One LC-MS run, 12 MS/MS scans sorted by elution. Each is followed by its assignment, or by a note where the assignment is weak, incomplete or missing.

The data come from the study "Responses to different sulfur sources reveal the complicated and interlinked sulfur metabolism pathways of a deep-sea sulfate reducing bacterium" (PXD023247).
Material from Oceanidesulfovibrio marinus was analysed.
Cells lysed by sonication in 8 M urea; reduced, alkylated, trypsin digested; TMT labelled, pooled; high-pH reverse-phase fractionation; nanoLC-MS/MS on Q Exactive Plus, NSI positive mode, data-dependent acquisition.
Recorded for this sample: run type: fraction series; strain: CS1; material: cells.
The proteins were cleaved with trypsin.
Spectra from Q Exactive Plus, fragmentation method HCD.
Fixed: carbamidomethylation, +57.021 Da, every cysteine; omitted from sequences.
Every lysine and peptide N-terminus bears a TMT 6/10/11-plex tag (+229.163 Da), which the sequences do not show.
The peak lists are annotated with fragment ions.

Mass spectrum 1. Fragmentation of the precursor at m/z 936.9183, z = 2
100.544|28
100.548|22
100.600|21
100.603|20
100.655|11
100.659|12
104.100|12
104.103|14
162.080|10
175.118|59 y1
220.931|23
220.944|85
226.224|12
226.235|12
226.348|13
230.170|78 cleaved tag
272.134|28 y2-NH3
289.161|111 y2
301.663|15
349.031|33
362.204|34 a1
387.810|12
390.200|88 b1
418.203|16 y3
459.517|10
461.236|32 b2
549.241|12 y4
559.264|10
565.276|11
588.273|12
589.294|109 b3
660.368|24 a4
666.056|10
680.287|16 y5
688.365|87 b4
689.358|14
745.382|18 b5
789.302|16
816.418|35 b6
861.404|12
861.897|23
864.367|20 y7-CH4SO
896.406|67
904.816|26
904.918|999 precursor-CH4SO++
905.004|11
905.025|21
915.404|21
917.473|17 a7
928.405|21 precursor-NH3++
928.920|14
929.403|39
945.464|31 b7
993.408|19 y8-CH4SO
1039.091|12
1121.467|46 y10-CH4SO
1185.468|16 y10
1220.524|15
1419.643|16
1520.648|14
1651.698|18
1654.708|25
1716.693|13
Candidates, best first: {"CAQVGAEM(+15.99)TMMENR": 0.90, "CAQVGAEMTM(+15.99)MENR": 0.05}
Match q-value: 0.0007

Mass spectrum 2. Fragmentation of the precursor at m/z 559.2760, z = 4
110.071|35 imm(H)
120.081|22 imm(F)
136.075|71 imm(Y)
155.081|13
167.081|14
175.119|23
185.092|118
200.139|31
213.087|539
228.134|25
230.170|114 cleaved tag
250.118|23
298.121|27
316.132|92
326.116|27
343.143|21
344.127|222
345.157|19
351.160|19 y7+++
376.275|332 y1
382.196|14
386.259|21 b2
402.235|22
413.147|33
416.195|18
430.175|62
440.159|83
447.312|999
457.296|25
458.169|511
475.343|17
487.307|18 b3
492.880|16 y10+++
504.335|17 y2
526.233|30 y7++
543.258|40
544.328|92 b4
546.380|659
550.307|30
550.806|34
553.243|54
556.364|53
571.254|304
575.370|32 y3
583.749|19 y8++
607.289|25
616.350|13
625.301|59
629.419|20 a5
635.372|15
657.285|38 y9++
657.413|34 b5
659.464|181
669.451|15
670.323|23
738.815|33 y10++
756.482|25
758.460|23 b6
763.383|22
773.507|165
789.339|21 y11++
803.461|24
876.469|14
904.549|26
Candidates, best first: {"GVTGLTYFDEHGDAQK, carrying a calcium ion in place of two protons (+37.947 Da) at an undetermined site": 0.90}

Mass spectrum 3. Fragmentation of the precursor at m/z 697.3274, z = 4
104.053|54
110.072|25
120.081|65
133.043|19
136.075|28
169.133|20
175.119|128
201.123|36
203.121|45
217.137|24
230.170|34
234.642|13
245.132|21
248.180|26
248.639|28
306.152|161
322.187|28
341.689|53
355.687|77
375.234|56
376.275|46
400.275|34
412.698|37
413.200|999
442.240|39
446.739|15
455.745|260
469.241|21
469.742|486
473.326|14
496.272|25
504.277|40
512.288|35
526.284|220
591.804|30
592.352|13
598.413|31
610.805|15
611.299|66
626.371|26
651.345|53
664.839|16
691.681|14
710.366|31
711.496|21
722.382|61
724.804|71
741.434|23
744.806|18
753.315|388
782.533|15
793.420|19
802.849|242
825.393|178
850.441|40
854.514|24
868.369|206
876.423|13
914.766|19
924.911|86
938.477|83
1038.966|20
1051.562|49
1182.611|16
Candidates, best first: unknown

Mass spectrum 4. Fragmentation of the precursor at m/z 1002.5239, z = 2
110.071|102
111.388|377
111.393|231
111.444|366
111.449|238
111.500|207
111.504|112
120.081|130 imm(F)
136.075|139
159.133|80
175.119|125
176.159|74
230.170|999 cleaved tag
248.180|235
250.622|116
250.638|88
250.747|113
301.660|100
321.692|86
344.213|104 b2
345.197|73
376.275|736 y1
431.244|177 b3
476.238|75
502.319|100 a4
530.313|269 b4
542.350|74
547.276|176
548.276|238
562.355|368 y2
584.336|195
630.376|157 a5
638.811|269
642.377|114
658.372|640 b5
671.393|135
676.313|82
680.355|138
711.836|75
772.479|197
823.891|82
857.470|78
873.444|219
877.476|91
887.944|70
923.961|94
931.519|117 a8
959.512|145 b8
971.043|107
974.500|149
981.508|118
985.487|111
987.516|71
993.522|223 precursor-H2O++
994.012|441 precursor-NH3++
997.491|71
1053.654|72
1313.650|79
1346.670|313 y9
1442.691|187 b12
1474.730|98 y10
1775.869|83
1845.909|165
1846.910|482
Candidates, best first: {"GGSVQPGFANFEWK + a sodium ion in place of a proton (+21.982 Da) (site open)": 0.90}

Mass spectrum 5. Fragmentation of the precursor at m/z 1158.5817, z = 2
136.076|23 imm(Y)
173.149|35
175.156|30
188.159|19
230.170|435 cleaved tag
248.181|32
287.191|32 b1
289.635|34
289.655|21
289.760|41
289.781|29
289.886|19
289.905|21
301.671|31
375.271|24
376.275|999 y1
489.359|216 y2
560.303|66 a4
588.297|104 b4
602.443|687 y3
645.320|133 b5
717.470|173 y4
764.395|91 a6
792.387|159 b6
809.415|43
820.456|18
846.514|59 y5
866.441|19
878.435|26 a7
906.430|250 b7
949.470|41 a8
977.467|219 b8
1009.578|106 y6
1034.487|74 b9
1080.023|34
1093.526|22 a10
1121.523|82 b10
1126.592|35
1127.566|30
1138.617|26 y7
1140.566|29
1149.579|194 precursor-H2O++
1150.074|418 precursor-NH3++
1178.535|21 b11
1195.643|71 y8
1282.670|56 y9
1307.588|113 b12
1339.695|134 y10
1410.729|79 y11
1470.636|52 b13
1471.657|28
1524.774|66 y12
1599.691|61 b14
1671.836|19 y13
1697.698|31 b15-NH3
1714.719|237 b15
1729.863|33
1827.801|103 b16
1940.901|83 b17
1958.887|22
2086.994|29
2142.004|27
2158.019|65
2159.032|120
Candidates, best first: {"GD(-18.01)GFGFNAGSGEYEDLIK": 0.85, "another sequence or form": 0.15}
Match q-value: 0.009

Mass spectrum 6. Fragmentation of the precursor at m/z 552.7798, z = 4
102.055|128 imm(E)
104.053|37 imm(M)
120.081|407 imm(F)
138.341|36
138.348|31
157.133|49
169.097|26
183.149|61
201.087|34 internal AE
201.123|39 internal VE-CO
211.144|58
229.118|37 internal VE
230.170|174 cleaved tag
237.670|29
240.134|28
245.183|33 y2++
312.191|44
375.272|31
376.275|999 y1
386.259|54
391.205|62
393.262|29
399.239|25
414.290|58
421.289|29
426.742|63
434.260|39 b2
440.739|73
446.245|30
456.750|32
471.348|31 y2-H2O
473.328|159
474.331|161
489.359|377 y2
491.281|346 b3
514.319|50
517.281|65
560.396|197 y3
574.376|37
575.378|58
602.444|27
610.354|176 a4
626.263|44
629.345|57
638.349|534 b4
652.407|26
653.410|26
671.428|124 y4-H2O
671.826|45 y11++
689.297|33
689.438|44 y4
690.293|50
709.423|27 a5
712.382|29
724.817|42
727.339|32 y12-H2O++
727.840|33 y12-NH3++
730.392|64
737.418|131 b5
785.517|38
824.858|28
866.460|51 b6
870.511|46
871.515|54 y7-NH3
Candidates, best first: {"GFGFVEMDDAGAAEAIK + a sodium ion in place of a proton (+21.982 Da) (site open)": 0.90}

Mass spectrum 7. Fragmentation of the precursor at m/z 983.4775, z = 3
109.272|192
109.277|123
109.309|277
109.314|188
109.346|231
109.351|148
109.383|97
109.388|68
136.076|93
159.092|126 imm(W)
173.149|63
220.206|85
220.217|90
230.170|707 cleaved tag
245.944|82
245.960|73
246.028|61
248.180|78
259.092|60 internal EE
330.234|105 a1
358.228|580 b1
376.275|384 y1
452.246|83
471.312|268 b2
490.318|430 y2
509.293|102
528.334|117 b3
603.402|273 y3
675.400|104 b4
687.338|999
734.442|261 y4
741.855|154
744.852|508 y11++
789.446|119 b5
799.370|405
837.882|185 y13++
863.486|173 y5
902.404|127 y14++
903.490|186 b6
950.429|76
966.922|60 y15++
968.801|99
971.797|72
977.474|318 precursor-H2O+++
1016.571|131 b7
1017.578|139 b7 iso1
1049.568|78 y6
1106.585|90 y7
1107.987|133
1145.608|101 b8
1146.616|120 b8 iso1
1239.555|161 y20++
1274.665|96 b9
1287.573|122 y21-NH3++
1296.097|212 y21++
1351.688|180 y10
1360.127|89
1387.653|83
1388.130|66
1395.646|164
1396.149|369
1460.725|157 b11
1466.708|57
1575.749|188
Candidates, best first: {"QLGFNNIEEADDGSTGWEMLNK with a sodium ion in place of a proton (+21.982 Da); the site is not settled": 0.90}

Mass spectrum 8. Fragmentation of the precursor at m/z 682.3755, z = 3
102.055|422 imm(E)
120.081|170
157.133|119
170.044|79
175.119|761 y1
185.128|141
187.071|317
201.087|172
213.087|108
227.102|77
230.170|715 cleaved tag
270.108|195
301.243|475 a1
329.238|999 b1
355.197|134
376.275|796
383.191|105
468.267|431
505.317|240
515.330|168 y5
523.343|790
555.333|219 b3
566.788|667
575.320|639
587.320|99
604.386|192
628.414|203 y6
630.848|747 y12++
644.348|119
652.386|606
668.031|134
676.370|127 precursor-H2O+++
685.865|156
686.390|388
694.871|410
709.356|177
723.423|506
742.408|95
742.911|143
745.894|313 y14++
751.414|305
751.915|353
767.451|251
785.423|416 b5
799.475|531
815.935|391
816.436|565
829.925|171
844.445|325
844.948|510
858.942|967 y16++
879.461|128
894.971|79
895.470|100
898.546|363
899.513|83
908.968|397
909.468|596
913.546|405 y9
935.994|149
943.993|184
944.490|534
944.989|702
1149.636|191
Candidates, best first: {"VPETELPDGVEIGAVLR with a sodium ion in place of a proton (+21.982 Da); the site is not settled": 0.40, "another sequence or form": 0.60}

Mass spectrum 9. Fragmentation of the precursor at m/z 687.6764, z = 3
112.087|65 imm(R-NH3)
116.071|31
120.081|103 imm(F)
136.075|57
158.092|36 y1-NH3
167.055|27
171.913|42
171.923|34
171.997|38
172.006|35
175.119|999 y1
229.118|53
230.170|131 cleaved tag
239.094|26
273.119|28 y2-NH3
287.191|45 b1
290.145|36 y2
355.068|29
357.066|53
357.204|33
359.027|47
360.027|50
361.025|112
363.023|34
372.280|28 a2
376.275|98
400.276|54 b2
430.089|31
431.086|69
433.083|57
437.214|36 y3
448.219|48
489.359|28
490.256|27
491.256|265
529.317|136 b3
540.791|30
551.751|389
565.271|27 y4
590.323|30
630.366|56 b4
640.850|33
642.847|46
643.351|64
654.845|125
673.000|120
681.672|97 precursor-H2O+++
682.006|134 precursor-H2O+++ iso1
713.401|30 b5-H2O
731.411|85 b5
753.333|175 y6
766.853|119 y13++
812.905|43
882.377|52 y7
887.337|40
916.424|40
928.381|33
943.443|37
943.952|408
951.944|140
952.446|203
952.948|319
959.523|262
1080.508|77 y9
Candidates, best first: {"GLETTLDVVEGMQFDR plus a sodium ion in place of a proton (+21.982 Da), site not determined": 0.90}

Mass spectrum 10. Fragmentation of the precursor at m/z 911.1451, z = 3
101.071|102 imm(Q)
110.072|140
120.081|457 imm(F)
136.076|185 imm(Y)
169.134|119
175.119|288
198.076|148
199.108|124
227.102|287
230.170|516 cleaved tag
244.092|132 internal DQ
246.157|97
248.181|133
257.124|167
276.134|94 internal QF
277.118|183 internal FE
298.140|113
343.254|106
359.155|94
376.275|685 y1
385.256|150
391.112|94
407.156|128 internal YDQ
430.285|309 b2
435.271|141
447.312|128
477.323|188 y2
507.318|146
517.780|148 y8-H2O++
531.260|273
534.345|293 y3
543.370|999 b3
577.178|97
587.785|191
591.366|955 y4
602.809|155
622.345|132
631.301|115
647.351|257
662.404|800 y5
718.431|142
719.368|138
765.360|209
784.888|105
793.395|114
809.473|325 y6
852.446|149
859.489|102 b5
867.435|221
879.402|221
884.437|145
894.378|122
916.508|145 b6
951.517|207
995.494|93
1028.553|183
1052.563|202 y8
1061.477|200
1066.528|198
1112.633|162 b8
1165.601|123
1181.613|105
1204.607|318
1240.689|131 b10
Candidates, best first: {"TVLW(+15.99)NGPVGAFEYDQFAGGTK": 0.75, "another sequence or form": 0.25}

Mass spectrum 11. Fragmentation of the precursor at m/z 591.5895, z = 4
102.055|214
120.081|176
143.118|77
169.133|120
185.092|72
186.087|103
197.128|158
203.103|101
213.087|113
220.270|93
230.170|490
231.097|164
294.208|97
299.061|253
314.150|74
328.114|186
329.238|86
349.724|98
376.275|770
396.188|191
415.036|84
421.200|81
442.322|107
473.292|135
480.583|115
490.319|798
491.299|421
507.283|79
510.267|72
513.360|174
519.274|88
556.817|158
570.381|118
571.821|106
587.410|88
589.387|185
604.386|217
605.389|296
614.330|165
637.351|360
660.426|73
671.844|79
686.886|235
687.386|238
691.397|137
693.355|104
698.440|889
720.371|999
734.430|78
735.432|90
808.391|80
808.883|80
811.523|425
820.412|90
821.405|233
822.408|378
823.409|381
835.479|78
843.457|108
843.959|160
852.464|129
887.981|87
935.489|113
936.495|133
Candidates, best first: no peptide assigned

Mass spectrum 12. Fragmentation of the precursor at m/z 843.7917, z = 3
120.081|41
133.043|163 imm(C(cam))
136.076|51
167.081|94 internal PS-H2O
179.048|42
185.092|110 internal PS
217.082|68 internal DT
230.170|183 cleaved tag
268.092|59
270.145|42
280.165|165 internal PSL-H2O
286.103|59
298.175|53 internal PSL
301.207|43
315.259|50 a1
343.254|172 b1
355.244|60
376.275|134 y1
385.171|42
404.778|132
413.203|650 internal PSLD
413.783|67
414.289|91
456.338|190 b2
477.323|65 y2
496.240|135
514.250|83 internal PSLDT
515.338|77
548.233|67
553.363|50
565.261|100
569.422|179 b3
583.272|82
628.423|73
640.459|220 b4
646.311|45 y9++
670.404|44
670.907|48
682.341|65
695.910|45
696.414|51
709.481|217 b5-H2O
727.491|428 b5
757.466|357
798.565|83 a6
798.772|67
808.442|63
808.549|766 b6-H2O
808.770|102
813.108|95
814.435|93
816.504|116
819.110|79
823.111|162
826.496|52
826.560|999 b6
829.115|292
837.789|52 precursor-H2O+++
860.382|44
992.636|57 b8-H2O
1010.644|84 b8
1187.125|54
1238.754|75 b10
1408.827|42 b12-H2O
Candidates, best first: {"LIIASVPSLDTSVCSIETK with a calcium ion in place of two protons (+37.947 Da); the site is not settled": 0.85, "another sequence or form": 0.15}